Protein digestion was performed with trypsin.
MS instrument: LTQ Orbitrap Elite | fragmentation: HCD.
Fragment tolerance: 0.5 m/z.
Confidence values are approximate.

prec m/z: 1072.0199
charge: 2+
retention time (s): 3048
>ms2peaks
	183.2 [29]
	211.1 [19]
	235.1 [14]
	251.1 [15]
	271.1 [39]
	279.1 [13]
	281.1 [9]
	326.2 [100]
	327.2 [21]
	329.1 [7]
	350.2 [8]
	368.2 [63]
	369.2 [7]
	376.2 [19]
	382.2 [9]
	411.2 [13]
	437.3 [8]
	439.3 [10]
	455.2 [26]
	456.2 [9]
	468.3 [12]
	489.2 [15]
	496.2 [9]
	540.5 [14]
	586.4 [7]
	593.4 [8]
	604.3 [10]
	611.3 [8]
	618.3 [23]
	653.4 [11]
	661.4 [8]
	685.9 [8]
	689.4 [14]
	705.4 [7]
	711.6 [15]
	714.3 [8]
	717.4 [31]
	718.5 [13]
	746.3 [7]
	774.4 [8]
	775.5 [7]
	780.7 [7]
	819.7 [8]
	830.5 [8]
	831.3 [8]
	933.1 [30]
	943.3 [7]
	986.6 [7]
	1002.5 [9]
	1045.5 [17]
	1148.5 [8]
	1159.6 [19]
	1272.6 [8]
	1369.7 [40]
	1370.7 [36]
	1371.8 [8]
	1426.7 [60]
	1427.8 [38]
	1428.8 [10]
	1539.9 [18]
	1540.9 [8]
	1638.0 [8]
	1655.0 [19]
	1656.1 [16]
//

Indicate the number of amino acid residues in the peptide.
The peptide is 19 residues long.

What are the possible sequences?
DYPIDLGPLNSQIVYSPHD
Probability correct: 99%

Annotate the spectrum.
m/z 251.1: a2+
m/z 271.1: y2+
m/z 279.1: b2+
m/z 350.2: y3-H2O+
m/z 368.2: y3+
m/z 369.2: y3+ M+1
m/z 376.2: b3+
m/z 437.3: y4-H2O+
m/z 455.2: y4+
m/z 456.2: y4+ M+1
m/z 489.2: b4+
m/z 586.4: b5-H2O+
m/z 604.3: b5+
m/z 618.3: y5+
m/z 689.4: a6+
m/z 717.4: y6+ or b6+
m/z 774.4: b7+
m/z 830.5: y7+
m/z 933.1: y17++
m/z 1045.5: y9+
m/z 1159.6: y10+
m/z 1272.6: y11+
m/z 1369.7: y12+
m/z 1370.7: y12+ M+1
m/z 1426.7: y13+
m/z 1427.8: y13+ M+1
m/z 1539.9: y14+
m/z 1540.9: y14+ M+1
m/z 1655.0: y15+
m/z 1656.1: y15+ M+1